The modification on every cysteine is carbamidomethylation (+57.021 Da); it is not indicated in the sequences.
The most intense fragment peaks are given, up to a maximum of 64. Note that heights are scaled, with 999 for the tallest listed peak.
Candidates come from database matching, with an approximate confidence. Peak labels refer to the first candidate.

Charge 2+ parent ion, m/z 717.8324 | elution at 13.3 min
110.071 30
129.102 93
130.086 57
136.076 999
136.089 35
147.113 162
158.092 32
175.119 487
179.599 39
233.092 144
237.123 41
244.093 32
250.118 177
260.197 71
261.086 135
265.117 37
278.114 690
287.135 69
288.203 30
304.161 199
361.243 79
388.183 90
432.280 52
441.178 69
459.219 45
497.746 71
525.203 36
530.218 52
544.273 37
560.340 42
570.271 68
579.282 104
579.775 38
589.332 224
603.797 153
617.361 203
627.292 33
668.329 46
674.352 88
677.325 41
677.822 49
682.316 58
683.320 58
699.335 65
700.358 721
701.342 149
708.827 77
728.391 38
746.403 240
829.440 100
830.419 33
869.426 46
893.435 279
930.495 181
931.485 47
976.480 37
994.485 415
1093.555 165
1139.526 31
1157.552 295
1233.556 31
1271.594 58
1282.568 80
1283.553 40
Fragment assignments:
ion	m/z
y1 +K	147.11
y2 +I	260.20
y3 +T	361.24
y4 +A	432.28
y5 +Q	560.34
y6 +G	617.36
y7 +E	746.40
y8 +M[Oxidation]	893.44
y9 +T	994.49
y9(2+)	497.75
y10 +Y	1157.55
y10(2+)	579.28
y11 +N	1271.59
b2 +YN	278.11
b3 +Y	441.18
y1-H2O	129.10
y1-NH3	130.09
y7-H2O	728.39
y8-CH4SO	829.44
y9-CH4SO	930.50
y9-H2O	976.48
y10-CH4SO	1093.56
y10-H2O(2+)	570.27
y11-H2O(2+)	627.29
b2-NH3	261.09
b4-NH3	525.20
a2	250.12
p-H2O(2+)	708.83
int. YT-CO	237.12
int. YT	265.12
imm(Y)	136.08
Ranked matches:
#1 YNYTM[Oxidation]EGQATIK	99%
Molecular formula: C62H95N15O22S | Calculated mass: 1433.6497 Da | Matched intensity: 61% | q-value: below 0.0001 | Order taken from the database: none

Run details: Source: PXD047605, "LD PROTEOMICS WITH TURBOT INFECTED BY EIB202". The sample comes from Scophthalmus maximus. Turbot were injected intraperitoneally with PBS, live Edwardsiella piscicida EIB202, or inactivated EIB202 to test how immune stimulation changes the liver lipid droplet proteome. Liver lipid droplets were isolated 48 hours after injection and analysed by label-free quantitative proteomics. Experimental condition: material: liver lipid droplets; time: 48 hours post-injection; treatment: PBS injection (control). Protease: trypsin. Mass spectrometer: Q Exactive HF. Fragmentation method: HCD.